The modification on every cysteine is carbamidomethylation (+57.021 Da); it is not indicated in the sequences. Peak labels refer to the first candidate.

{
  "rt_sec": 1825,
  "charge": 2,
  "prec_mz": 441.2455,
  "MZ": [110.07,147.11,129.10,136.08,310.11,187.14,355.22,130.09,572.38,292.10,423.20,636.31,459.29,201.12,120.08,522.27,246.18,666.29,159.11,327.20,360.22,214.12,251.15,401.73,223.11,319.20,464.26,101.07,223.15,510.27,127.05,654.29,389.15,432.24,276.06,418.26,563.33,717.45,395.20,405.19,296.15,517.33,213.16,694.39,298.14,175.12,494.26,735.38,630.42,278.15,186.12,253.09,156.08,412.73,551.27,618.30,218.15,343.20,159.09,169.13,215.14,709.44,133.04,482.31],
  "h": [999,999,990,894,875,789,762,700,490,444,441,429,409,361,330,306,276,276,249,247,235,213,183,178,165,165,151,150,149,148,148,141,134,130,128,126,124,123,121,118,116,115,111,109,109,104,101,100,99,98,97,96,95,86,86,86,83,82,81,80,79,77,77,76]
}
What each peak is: 110.07 is imm. H, 129.10 is y1-H2O, 130.09 is y1-NH3, 147.11 is y1, 186.12 is VN-CO internal, 213.16 is LV internal, 214.12 is VN internal, 223.15 is HL-CO internal, 246.18 is y2, 251.15 is HL internal, 253.09 is DH internal, 292.10 is b3-H2O, 310.11 is b3, 327.20 is LVN internal, 343.20 is y3-NH3, 355.22 is y6^2, 360.22 is y3, 395.20 is a4, 405.19 is b4-H2O, 412.73 is y7^2, 423.20 is b4, 432.24 is precursor-H2O^2, 459.29 is y4, 464.26 is HLVN internal, 522.27 is b5, 572.38 is y5, 618.30 is b6-H2O, 636.31 is b6, 709.44 is y6, 735.38 is b7
First choice: GDHLVNVK
Assignment confidence: very strong, 99%
Chemical formula: C38H64N12O12 | Precursor mass error: -0.2 ppm | Matched intensity: 63% | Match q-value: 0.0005 | Source protein: Filamin-A-like (LOC116305872, A0A6P8IWE9) | Precursor neutral mass: 880.476 Da | Peptide ends: one end was not made by the enzyme | Order not shown by the fragments: none

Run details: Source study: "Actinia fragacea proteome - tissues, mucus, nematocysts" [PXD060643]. Taxon: Actinia fragacea. Proteome survey of the sea anemone Actinia fragacea, comparing the venomous nematocyst extract with four tissues (acrorhagi, tentacles, mesenteric filaments, column) and mucus secretion. Nematocysts were isolated from pooled tentacles of specimen batches, and tissues and mucus were dissected from three specimens, to catalogue toxins, antimicrobial peptides and other bioactive proteins. Sample details: extract: SDT buffer protein extract, trypsin digest. Protease used: trypsin. Spectra from Q Exactive HF.